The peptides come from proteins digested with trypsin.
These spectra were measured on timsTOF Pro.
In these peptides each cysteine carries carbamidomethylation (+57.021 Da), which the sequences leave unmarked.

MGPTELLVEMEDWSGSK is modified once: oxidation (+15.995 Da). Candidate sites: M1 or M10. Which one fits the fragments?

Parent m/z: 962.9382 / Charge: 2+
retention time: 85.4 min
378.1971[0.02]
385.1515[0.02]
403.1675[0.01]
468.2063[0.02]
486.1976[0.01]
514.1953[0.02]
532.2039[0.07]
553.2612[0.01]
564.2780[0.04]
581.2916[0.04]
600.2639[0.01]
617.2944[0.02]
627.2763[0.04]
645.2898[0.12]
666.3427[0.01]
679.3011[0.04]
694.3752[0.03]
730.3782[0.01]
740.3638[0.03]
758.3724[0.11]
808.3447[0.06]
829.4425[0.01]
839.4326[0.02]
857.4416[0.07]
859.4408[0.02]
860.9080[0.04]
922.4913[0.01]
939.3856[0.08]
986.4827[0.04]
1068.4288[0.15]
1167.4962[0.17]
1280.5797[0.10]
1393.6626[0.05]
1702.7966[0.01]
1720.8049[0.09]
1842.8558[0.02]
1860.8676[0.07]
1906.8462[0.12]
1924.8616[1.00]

M1 carries the modification: M[Oxidation]GPTELLVEMEDWSGSK. The ion evidence from b6 at 645.2898, y9 at 1068.4288 and y10 at 1167.4962 matches a modified M1 and not a modification on M10.

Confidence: near certain
Ion assignments: 378.1971 = y4, 385.1515 = b4-18, 403.1675 = b4, 468.2063 = b5-64, 514.1953 = b5-18, 532.2039 = b5, 564.2780 = y5, 581.2916 = b6-64, 617.2944 = a6, 627.2763 = b6-18, 645.2898 = b6, 679.3011 = y6, 694.3752 = b7-64, 730.3782 = a7, 740.3638 = b7-18, 758.3724 = b7, 808.3447 = y7, 829.4425 = a8, 839.4326 = b8-18, 857.4416 = b8, 860.9080 = y15(2+), 922.4913 = b9-64, 939.3856 = y8, 986.4827 = b9, 1068.4288 = y9, 1167.4962 = y10, 1280.5797 = y11, 1393.6626 = y12, 1702.7966 = y15-18, 1720.8049 = y15, 1924.8616 = prec